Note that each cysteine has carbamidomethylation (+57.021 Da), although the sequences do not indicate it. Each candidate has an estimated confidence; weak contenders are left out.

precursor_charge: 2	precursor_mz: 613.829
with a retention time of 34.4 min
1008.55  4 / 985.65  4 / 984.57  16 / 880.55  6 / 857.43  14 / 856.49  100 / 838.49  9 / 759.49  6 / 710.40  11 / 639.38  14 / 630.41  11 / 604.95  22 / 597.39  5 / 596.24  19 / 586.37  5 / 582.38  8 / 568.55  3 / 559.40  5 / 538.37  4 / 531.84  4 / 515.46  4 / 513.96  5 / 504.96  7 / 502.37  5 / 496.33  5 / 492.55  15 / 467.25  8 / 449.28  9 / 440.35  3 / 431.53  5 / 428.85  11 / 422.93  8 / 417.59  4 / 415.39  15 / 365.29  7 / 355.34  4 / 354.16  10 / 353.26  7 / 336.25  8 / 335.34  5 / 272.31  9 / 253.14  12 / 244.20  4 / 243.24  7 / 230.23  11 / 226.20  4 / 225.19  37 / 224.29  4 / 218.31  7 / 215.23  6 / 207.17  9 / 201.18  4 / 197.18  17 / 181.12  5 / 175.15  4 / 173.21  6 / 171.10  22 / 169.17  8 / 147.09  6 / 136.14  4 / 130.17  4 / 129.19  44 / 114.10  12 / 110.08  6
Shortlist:
  [+42.0106]-VTKPEAGHFAK | 80%
Fragment annotation: immonium H 110.08, a1 114.10, y1-H2O 129.19, y1 147.09, y2-NH3 201.18, a2 215.23, y2 218.31, b2-H2O 225.19, b2 243.24, b3-H2O 353.26, b3-NH3 354.16, y3 365.29, y8++ 428.85, a4 440.35, y4 502.37, y5 559.40, parent-H2O++ 604.95, y6 630.41, y7 759.49, y8-H2O 838.49, y8 856.49, y8 M+1 857.43, y9 984.57, y9 M+1 985.65

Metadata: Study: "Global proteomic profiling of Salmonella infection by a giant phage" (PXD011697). Sampled organism(s): Salmonella phage SPN3US. Recorded for this sample: material: cells; medium: M9CA medium with glucose. Protease: trypsin. The data come from Orbitrap Fusion Lumos. MS2 resolution: low (0.5 m/z tolerance).